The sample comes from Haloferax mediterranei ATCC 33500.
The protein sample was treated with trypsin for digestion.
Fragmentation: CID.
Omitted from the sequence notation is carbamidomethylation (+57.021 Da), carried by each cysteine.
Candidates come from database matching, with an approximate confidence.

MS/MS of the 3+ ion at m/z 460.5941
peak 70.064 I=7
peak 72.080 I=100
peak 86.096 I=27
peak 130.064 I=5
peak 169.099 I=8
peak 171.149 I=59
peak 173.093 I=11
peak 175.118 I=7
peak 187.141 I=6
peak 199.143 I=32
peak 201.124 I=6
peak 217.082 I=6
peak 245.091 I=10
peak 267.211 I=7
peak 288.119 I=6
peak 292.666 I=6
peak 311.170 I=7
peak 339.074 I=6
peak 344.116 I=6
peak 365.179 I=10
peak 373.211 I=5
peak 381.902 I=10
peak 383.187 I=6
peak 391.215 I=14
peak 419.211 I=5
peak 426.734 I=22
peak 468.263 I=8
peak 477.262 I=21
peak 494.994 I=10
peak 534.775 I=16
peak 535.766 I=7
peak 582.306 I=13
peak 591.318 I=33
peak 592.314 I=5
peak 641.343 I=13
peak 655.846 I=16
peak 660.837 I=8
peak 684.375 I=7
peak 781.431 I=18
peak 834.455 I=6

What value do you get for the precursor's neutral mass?
Computed: 1378.760 Da. Method: (m/z − 1.00728) × 3.

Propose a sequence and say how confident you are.
VVIDTAPTGHTLR
Confidence in the match: confident

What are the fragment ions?
imm(P) (70.064) | imm(V) (72.080) | imm(L/I) (86.096) | a2 (171.149) | internal TA (173.093) | y1 (175.118) | b2 (199.143) | internal DT (217.082) | internal DTA (288.119) | y7^2+ (391.215) | y8^2+ (426.734) | y9-H2O^2+ (468.263) | y9^2+ (477.262) | y10^2+ (534.775) | y11-H2O^2+ (582.306) | y11^2+ (591.318) | y6 (684.375) | y7 (781.431) | y8-H2O (834.455)

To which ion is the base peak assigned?
The signal at m/z 72.080 corresponds to imm(V), namely the immonium ion of valine.